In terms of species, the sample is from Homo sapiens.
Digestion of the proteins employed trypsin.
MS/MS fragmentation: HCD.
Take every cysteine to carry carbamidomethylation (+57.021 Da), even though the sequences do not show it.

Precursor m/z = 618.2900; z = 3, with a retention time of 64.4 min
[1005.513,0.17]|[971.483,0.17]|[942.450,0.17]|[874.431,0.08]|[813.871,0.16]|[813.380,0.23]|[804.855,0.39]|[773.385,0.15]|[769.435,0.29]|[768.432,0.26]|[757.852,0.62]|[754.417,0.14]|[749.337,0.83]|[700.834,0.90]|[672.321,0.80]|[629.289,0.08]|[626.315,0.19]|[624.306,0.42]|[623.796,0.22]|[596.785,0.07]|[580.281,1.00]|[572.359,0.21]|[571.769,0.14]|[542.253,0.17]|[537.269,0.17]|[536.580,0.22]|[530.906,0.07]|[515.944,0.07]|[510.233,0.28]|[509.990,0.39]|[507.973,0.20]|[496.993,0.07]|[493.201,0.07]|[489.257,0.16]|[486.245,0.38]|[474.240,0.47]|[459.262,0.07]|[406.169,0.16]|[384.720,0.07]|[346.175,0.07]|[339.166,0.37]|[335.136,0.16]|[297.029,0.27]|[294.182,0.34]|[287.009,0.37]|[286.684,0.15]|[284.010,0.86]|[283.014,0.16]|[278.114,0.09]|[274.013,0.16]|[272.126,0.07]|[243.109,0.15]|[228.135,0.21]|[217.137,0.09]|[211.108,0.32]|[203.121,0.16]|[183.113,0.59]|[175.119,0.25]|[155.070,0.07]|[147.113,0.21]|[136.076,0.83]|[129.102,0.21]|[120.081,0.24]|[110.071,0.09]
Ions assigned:
175.12	y1 +R
572.36	y4 +IQR
286.68	y4 2+
474.24	y7 2+ +EMD
580.28	y9 2+ +PD
623.80	y10 2+ +S
672.32	y11 2+ +P
700.83	y12 2+ +G
757.85	y13 2+ +N
211.11	b2 +[Gln->pyro-Glu]-QV
339.17	b3 +Q
510.23	b5 +NG
571.77	y9-NH3 2+
749.34	y13-NH3 2+
813.38	y14-NH3 2+
493.20	b5-NH3
183.11	a2
228.14	VQ internal
243.11	QN internal
Sequence: [Gln->pyro-Glu]-QVQNGPSPDEMDIQRR 90%
Modified residues: cyclisation to pyroglutamate on the N-terminus
Chemical formula: C75H121N25O28S
Theoretical neutral mass: 1851.8534 Da
Explained intensity: 45%
Bonds covered: 9 of 15
Precursor neutral mass: 1851.848 Da
Residues whose order the peaks leave open: Q1-V2, P8-D9, E10-D12, I13-R15